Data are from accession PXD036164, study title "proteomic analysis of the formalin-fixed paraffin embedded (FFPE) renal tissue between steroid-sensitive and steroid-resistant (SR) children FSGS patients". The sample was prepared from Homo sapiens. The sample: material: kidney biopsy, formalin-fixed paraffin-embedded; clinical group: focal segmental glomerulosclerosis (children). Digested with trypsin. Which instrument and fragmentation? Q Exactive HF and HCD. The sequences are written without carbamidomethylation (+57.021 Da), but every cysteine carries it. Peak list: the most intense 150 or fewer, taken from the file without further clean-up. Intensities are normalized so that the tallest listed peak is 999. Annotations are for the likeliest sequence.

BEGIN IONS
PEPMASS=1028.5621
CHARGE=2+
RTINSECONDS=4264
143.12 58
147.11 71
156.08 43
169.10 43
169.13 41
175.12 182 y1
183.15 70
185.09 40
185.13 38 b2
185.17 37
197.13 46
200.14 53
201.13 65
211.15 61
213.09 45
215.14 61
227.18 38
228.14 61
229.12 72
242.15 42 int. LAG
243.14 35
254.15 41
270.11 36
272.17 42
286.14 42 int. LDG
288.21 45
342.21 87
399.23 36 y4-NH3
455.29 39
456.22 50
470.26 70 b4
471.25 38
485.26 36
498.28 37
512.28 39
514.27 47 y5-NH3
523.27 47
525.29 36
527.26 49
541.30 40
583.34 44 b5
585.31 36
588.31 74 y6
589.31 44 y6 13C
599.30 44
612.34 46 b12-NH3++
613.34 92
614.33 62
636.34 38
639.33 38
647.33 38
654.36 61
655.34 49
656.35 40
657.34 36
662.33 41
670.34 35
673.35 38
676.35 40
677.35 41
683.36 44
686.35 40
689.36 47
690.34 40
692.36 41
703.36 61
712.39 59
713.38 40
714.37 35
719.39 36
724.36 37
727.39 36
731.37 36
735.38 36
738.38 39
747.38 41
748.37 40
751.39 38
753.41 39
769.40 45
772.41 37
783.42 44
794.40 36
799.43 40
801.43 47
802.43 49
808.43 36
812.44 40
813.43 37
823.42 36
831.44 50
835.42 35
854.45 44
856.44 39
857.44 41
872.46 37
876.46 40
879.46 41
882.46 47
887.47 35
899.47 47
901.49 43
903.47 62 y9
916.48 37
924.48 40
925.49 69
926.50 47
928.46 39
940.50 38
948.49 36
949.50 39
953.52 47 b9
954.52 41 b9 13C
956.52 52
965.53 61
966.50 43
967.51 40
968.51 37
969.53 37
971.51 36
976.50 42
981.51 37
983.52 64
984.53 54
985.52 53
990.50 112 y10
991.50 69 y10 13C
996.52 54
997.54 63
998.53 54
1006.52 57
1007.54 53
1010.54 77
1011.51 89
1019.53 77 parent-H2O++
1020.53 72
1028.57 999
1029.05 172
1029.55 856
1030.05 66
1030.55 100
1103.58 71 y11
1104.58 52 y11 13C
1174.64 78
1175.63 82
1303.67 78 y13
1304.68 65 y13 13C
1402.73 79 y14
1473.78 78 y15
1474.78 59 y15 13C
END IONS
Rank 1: AIEK[+27.9949]LAVEALSSLDGDLAGR - fairly confident, 90%
Elemental formula: C88H150N24O32
Theoretical neutral mass: 2055.0848 Da
Precursor mass error: +12.1 ppm
Cleavages seen: 10 of 19
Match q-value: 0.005
Source protein: Creatine kinase B-type (CKB, P12277)
Taxon: Homo sapiens
Order not shown by the fragments: A1-I2, E3-K4, E8-A9, S12-D14, G15-G19